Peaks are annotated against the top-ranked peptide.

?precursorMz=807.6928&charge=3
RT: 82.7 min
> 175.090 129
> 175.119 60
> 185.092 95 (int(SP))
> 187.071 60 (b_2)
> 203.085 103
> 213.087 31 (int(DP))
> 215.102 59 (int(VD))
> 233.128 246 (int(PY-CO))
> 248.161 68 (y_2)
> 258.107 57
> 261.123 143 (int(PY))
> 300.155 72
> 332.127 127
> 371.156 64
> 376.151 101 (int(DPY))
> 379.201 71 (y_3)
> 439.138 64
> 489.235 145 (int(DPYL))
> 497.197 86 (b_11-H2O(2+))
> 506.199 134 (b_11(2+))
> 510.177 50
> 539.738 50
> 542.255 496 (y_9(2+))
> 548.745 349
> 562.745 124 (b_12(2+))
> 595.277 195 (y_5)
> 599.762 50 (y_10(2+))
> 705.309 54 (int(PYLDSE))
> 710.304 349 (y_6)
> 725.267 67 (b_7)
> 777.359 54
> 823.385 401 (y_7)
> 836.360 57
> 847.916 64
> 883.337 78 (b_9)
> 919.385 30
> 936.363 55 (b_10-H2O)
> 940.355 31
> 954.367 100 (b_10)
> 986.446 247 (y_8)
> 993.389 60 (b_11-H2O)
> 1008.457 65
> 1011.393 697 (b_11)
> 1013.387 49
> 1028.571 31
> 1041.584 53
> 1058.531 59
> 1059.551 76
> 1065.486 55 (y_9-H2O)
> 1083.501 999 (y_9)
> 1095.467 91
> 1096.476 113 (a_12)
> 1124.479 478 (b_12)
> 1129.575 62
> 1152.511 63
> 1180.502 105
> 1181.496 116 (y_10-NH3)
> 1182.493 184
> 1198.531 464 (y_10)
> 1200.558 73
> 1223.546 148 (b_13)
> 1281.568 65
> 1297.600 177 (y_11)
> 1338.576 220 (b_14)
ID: ADGSPHC[Carbamidomethyl]GTAGIVDPYLDSEMTK, high
Elemental formula: C101H157N27O38S2
Monoisotopic mass: 2420.0624 Da
Error: -2.4 ppm
Intensity explained: 75%
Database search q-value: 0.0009
Precursor neutral mass: 2420.057 Da
Peptide ends: one end was not made by the enzyme
Order not shown by the fragments: A1-D2, G3-C7, G8-T9, S19-E20, T22-K23

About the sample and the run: The sample was taken from Nematostella vectensis. Proteins were cut into peptides with trypsin. The spectra come from Q Exactive, and fragmentation was by HCD.